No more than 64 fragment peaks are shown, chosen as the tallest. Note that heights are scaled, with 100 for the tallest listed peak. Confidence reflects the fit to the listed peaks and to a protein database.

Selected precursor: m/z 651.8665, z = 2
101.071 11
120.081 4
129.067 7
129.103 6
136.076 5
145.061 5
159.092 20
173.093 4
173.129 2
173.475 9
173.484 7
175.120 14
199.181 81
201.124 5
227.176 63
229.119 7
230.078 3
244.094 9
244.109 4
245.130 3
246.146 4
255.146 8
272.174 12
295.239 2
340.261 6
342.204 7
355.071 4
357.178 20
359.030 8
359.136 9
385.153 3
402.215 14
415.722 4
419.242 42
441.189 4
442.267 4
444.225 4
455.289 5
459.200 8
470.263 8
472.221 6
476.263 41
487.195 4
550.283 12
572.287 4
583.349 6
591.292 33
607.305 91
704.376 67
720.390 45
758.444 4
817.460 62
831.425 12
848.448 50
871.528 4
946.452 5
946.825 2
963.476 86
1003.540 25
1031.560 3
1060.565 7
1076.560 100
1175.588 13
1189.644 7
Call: LLLDQLGMPFR
Confidence: fairly high, 95%
Mods: none
Calculated monoisotopic mass: 1301.7166 Da
Mass error: +1.4 ppm
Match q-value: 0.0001
From protein: Large ribosomal subunit protein uL5 (rplE, Q72CG8)
Position in protein: 168-178
Stretches of unproven order: P9-F10
Marked peaks:
101.071 imm. Q
120.081 imm. F
175.120 y1
199.181 a2
201.124 internal LD-CO
227.176 b2
229.119 internal LD
244.094 internal DQ
245.130 internal PF
340.261 b3
342.204 internal LLD
357.178 internal LDQ
402.215 y3-NH3
419.242 y3
455.289 b4
470.263 internal LLDQ
550.283 y4
583.349 b5
607.305 y5
720.390 y6
831.425 y7-NH3
848.448 y7
946.452 y8-NH3
963.476 y8
1076.560 y9
1189.644 y10

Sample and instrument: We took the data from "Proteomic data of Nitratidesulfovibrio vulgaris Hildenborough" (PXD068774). The material is from Nitratidesulfovibrio vulgaris str. Hildenborough. Cell pellets freeze-thaw lysed, deoxycholate, DTT/IAA, in-solution trypsin digestion, BSA spike, C18 ziptip desalting; nanoLC C18 120-min gradient, Orbitrap Fusion positive mode, CID MS2 in ion trap, label-free. Experimental condition: strain: Hildenborough DSM 644; material: whole cell pellet; treatment: no sulfamethoxazole; dose: 0 µM; medium: hydrogen, acetate, sulfate; time: day 31, late stationary phase; extract: tryptic digest of crude extract. Peptides were generated by digestion with trypsin. Run on Orbitrap Fusion, fragmented with HCD.